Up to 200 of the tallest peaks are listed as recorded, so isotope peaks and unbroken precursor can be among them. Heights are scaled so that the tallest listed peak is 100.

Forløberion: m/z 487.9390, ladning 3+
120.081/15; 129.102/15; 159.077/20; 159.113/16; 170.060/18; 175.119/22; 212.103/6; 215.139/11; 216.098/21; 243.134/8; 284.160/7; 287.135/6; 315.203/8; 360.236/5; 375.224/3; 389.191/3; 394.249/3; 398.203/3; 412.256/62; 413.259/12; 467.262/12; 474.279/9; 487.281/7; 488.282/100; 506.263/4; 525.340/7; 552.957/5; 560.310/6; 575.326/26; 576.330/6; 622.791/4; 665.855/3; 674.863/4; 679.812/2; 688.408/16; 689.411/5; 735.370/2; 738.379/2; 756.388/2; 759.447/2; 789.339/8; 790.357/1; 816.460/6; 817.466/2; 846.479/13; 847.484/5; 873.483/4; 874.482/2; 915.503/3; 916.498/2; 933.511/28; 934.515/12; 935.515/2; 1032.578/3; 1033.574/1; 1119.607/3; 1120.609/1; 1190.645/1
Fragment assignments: 175.12 y1+; 360.24 y3+; 474.28 y4+; 575.33 y5+; 688.41 y6+; 846.48 y8+; 933.51 y9+; 467.26 y9++; 1032.58 y10+; 1119.61 y11+; 560.31 y11++; 1190.65 y12+; 674.86 y14++; 915.50 y9-H2O+; 665.86 y14-H2O++; 756.39 b9-H2O+; 576.33 y5+ M+1; 689.41 y6+ M+1; 847.48 y8+ M+1; 916.50 y9-H2O+ M+1; 934.52 y9+ M+1; 935.52 y9+ M+2; 1033.57 y10+ M+1; 1120.61 y11+ M+1
First choice: LGTASVSGTITNGKR
Estimated confidence: 99%
Modifications: none | Chemical formula: C60H108N20O22 | Mass error: +0.3 ppm | Matched intensity: 32% | Cleavages seen: 11 of 14 | Organism: Mus musculus

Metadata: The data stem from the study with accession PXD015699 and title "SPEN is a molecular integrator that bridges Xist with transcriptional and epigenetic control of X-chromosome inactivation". The sample analysed here came from Mus musculus. enzyme=trypsin. The peptide ions were fragmented by HCD; the mass spectrometer was Q Exactive HF-X.